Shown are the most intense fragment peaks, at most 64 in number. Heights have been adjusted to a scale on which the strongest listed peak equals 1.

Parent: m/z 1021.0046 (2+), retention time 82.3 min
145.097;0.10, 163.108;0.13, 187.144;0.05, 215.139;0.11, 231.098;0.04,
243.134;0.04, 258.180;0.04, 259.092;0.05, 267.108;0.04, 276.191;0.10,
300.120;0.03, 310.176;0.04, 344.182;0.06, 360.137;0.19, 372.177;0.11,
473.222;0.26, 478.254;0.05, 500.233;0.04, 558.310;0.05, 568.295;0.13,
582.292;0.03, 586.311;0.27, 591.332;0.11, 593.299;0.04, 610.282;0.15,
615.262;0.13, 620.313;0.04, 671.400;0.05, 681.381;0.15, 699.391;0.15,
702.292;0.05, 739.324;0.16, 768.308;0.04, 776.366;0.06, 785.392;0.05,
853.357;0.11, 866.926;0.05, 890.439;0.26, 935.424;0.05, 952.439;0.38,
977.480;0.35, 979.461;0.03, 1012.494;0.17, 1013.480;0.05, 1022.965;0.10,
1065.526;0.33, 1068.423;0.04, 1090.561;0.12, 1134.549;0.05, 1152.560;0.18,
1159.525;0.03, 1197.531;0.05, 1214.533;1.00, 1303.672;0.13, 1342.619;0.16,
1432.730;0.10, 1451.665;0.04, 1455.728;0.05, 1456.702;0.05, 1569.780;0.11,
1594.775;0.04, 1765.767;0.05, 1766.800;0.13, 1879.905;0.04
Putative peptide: TLEELLKPPEDEAEHYK
Reliability: 90%
Formula: C91H141N21O32; Calculated mass: 2040.0052 Da; Cleavages seen: 9 of 16
Peak labels:
* 310.176 = y2
* 776.366 = y6
* 1214.533 = y10
* 1342.619 = y11
* 1455.728 = y12
* 215.139 = b2
* 344.182 = b3
* 473.222 = b4
* 586.311 = b5
* 699.391 = b6
* 1594.775 = b14
* 568.295 = b5-18
* 681.381 = b6-18
* 187.144 = a2
* 558.310 = a5
* 671.400 = a6
* 1012.494 = precursor-17^2+
* 372.177 = int. LEE

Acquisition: The sample under study is from Homo sapiens. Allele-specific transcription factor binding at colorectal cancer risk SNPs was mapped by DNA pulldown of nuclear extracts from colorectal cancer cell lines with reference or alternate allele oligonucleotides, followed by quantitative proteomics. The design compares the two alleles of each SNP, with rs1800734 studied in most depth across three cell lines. The sample: strain: LoVo. The digestion used trypsin. Method used for fragmentation: HCD.